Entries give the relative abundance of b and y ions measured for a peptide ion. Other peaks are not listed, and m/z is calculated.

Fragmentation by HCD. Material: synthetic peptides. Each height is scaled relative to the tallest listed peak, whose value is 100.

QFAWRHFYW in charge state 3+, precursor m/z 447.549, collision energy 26
205.097(100) <y1>
276.134(3) <b2>
368.160(28) <y2>
404.698(33) <y5++>
413.709(10) <b6++>
487.243(19) <b7++>
497.738(12) <y6++>
515.229(2) <y3>
533.251(29) <b4>
568.775(34) <b8++>
606.791(14) <y8++>
652.288(2) <y4>
689.352(3) <b5>
808.389(10) <y5>
826.411(10) <b6>
973.479(2) <b7>
994.468(1) <y6>

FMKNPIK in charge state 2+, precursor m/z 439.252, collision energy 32
147.113(64) <y1>
260.197(9) <y2>
279.116(10) <b2>
300.197(4) <y5++>
309.657(7) <b5++>
357.250(85) <y3>
365.718(16) <y6++>
407.211(11) <b3>
471.293(44) <y4>
521.254(76) <b4>
599.388(100) <y5>
618.307(21) <b5>
730.428(69) <y6>

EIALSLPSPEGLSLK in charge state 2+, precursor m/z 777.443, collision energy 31
147.113(1) <y1>
243.134(18) <b2>
314.171(29) <b3>
347.229(5) <y3>
427.255(5) <b4>
460.313(1) <y4>
464.261(4) <y9++>
514.287(10) <b5>
517.334(8) <y5>
520.803(1) <y10++>
627.371(2) <b6>
743.430(20) <y7>
830.462(6) <y8>
927.515(100) <y9>
1040.599(12) <y10>
1127.631(23) <y11>
1240.715(5) <y12>
1311.752(5) <y13>

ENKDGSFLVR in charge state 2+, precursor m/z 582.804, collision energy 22
175.119(23) <y1>
244.093(16) <b2>
274.187(9) <y2>
372.188(10) <b3>
387.271(9) <y3>
461.261(70) <y8++>
487.215(16) <b4>
518.283(100) <y9++>
534.340(11) <y4>
544.236(2) <b5>
621.372(9) <y5>
631.268(2) <b6>
678.393(51) <y6>
793.420(90) <y7>
921.515(22) <y8>
990.489(5) <b9>

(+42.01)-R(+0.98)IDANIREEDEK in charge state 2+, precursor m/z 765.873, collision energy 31
147.113(31) <y1>
200.103(100) <b1>
276.155(89) <y2>
391.182(7) <y3>
520.225(8) <y4>
552.270(44) <y9++>
609.784(8) <y10++>
666.326(89) <y11++>
805.369(15) <y6>
918.453(7) <y7>
1032.496(20) <y8>
1103.533(34) <y9>
1218.560(59) <y10>
1255.591(35) <b10>
1331.644(60) <y11>
1384.634(6) <b11>

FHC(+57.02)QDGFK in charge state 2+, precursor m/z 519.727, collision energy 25
147.113(10) <y1>
285.135(67) <b2>
294.181(2) <y2>
351.203(22) <y3>
445.165(7) <b3>
446.193(100) <y7++>
466.230(4) <y4>
573.224(2) <b4>
594.288(7) <y5>
688.251(15) <b5>
745.272(5) <b6>
754.319(89) <y6>
891.378(3) <y7>
892.341(10) <b7>

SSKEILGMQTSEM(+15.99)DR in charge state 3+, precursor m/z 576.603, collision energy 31
175.071(2) <b2>
175.119(14) <y1>
290.146(4) <y2>
303.166(2) <b3>
327.132(7) <y5++>
377.655(6) <y6++>
423.723(6) <b8++>
432.209(13) <b4>
437.181(19) <y3>
487.752(2) <b9++>
538.276(6) <b10++>
545.293(30) <b5>
566.224(28) <y4>
653.256(81) <y5>
658.377(22) <b6>
715.398(66) <b7>
754.304(100) <y6>
846.439(32) <b8>
882.362(34) <y7>
974.498(8) <b9>
1070.424(3) <y9>

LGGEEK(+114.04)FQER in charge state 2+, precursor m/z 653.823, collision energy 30
171.113(11) <b2>
175.119(35) <y1>
228.134(18) <b3>
304.162(27) <y2>
357.177(15) <b4>
411.217(7) <y5++>
432.220(38) <y3>
475.738(11) <y6++>
486.219(6) <b5>
540.259(40) <y7++>
568.770(49) <y8++>
579.289(94) <y4>
597.281(100) <y9++>
728.357(11) <b6>
821.426(71) <y5>
950.469(88) <y6>
1003.484(6) <b8>
1079.512(11) <y7>
1136.533(25) <y8>
1193.555(42) <y9>

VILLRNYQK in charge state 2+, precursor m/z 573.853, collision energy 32
147.113(22) <y1>
213.160(51) <b2>
275.171(4) <y2>
326.244(10) <b3>
411.235(2) <y6++>
438.235(2) <y3>
467.777(30) <y7++>
524.319(28) <y8++>
552.278(5) <y4>
595.429(5) <b5>
708.379(12) <y5>
709.472(7) <b6>
821.463(33) <y6>
872.535(20) <b7>
934.547(100) <y7>
1000.594(28) <b8>
1047.631(9) <y8>

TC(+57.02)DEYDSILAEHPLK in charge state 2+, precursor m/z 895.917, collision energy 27
147.113(39) <y1>
262.086(60) <b2>
357.250(49) <y3>
377.113(43) <b3>
494.309(36) <y4>
506.155(49) <b4>
623.351(15) <y5>
694.388(56) <y6>
784.245(15) <b6>
807.472(75) <y7>
845.393(11) <y14++>
920.556(15) <y8>
1007.588(59) <y9>
1122.615(100) <y10>
1285.679(76) <y11>
1414.721(16) <y12>
1529.748(71) <y13>
1644.721(14) <b14>

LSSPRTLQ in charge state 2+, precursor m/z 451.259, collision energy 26
201.123(31) <b2>
259.158(3) <y4++>
307.685(55) <y5++>
351.201(52) <y6++>
361.208(6) <y3>
517.309(19) <y4>
614.362(100) <y5>
701.394(98) <y6>
788.426(69) <y7>

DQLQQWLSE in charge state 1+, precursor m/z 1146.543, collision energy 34
148.060(1) <y1>
235.092(9) <y2>
244.093(100) <b2>
348.177(2) <y3>
357.177(52) <b3>
485.235(27) <b4>
534.256(3) <y4>
613.294(27) <b5>
662.314(2) <y5>
799.373(26) <b6>
912.457(7) <b7>

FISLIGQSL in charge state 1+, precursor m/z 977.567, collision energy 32
132.102(6) <y1>
219.134(10) <y2>
261.160(77) <b2>
347.193(6) <y3>
348.192(100) <b3>
404.214(6) <y4>
461.276(43) <b4>
517.298(9) <y5>
574.360(9) <b5>
630.382(2) <y6>
631.381(2) <b6>
759.440(2) <b7>
846.472(1) <b8>

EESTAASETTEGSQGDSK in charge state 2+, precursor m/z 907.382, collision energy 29
147.113(3) <y1>
234.145(11) <y2>
259.092(11) <b2>
346.124(4) <b3>
406.193(16) <y4>
518.209(7) <b5>
534.252(13) <y5>
589.246(11) <b6>
678.305(34) <y7>
807.348(17) <y8>
908.396(33) <y9>
1009.443(60) <y10>
1138.486(32) <y11>
1225.518(100) <y12>
1296.555(82) <y13>
1367.592(28) <y14>
1468.640(5) <y15>
1555.672(4) <y16>